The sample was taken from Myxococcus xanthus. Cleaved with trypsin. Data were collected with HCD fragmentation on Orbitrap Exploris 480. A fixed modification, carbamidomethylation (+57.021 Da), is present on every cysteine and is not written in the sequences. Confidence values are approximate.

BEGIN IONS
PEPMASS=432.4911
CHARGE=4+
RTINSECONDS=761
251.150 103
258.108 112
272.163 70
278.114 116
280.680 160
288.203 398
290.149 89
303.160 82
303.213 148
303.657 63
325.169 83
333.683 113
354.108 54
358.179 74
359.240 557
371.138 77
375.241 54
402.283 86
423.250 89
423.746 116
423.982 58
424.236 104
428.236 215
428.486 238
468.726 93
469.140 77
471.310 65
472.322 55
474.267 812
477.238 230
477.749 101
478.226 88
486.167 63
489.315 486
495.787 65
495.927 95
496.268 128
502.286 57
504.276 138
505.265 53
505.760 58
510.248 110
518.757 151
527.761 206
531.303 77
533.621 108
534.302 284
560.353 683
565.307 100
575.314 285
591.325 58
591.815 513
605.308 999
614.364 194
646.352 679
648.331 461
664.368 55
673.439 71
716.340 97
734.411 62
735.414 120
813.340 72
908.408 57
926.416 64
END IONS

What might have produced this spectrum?
KLASEHATDTIASVKR [near certain]

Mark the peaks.
303.21 y(2) +KR, 402.28 y(3) +V, 489.32 y(4) +S, 560.35 y(5) +A, 280.68 y(5)^2, 673.44 y(6) +I, 495.79 y(9)^2 +TDT, 531.30 y(10)^2 +A, 495.93 y(14)^3, 533.62 y(15)^3 +L, 333.68 b(6)^2, 477.24 b(9)^2 +ATD, 527.76 b(10)^2 +T, 272.16 y(5)-NH3^2, 325.17 b(6)-NH3^2, 468.73 b(9)-NH3^2, 518.76 b(10)-H2O^2, 428.24 parent-NH3^4, 428.49 parent-NH3^4 13C

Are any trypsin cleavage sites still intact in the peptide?
2, namely after K1 and K15.

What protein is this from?
Chaperone protein HscA homolog (hscA, Q1D2G2), residues 72 to 87.

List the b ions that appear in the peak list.
b6, b9 and b10.